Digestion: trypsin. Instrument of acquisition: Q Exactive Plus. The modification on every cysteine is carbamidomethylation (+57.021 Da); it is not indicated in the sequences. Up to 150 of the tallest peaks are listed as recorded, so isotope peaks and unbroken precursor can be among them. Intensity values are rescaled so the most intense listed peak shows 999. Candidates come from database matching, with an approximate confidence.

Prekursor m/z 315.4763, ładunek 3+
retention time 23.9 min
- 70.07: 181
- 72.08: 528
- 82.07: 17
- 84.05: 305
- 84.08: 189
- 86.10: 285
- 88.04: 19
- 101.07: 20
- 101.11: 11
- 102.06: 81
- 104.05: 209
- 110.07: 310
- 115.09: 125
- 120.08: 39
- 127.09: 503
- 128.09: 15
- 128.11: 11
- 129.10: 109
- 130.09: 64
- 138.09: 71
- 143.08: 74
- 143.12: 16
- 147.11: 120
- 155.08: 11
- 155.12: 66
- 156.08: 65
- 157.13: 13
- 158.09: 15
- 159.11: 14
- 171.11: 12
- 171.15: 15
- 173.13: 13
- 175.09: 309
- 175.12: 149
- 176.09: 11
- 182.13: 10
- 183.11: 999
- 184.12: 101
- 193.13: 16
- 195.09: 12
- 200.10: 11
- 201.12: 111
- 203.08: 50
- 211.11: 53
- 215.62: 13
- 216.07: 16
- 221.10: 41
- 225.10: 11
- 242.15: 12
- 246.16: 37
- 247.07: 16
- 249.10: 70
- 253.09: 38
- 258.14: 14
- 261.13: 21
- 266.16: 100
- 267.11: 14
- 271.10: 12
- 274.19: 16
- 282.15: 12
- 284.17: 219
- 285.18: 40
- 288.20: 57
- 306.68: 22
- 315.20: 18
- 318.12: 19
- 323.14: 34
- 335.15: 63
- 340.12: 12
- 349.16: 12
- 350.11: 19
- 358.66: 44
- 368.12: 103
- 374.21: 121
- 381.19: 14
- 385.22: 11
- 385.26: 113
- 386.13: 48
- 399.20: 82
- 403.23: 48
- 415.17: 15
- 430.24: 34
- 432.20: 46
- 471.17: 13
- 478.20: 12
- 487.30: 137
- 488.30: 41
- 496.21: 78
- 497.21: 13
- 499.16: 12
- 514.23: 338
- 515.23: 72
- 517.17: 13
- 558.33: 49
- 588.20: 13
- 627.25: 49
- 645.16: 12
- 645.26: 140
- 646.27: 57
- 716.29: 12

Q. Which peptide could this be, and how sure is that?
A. EVAMDDHK [near certain, 99%]

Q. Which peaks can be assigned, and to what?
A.
| m/z | ion |
|---|---|
| 72.08 | immonium V |
| 514.23 | y4 |
| 110.07 | immonium H |
| 84.05 | immonium E-H2O |
| 284.17 | y2 |
| 104.05 | immonium M |
| 84.08 | immonium K-NH3 |
| 645.26 | y5 |
| 147.11 | y1 |
| 201.12 | a2 |
| 129.10 | y1-H2O |
| 368.12 | internal-DDH |
| 266.16 | y2-H2O |
| 399.20 | y3 |
| 102.06 | a1 |
| 496.21 | y4-H2O |
| 515.23 | y4 13C |
| 130.09 | y1-NH3 |
| 646.27 | y5 13C |
| 211.11 | b2-H2O |
| 627.25 | y5-H2O |
| 358.66 | y6++ |
| 285.18 | y2 13C |
| 323.14 | y5++ |
| 88.04 | immonium D |
| 381.19 | y3-H2O |
| 282.15 | b3-H2O |
| 499.16 | internal-MDDH |
| 101.11 | immonium K |
| 200.10 | y3++ |

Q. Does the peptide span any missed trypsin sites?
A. Missed sites: 0.

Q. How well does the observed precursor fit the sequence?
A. m/z (calc) = 315.4763; error = +0.1 ppm.